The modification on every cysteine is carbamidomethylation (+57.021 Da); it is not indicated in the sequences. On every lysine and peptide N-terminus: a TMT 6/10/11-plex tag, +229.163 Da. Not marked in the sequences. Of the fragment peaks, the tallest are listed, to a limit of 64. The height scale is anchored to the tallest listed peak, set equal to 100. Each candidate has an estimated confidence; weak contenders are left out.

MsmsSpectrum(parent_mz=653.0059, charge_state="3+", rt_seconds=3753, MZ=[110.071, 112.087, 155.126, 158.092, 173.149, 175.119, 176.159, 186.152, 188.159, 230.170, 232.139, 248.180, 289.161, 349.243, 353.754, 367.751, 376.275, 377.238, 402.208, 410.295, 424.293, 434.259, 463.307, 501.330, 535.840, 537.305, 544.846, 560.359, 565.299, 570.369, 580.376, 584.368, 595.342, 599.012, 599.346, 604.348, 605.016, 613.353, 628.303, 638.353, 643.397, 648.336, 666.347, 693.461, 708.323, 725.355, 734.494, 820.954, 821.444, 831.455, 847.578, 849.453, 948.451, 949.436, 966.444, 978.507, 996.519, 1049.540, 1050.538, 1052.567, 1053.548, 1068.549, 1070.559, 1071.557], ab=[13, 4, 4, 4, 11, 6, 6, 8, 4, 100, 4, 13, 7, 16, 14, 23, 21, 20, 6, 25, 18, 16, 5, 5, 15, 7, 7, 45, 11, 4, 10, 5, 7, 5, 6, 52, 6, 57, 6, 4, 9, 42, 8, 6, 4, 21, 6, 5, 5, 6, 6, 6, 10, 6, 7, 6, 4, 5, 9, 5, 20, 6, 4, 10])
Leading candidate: FKIPGS(ph)PPESM(ox)GR
Certainty: 0.95
Formula: C78[13C]8H140N19[15N]2O26PS
Calculated monoisotopic mass: 1955.9946 Da
Bonds covered: 6 of 12
From protein: Rab GDP dissociation inhibitor beta (GDI2, P50395)
Taxon: Homo sapiens
Precursor neutral mass: 1955.996 Da
Explained peaks: 112.087: R-NH3 immonium; 158.092: y1-NH3; 175.119: y1; 230.170: whole tag; 232.139: y2; 349.243: a1; 367.751: b2 2+; 377.238: b1; 402.208: y4-CH4SO; 424.293: b3 2+; 501.330: b5 2+; 535.840: b6-H3PO4 2+; 584.368: b7-H3PO4 2+; 628.303: y6-CH4SO; 725.355: y7-CH4SO; 734.494: b2; 847.578: b3

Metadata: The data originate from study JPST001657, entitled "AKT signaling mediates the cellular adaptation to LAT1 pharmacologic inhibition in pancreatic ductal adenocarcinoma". The sample under study is from Homo sapiens. Peptides were generated by digestion with trypsin. Data acquired on Q Exactive.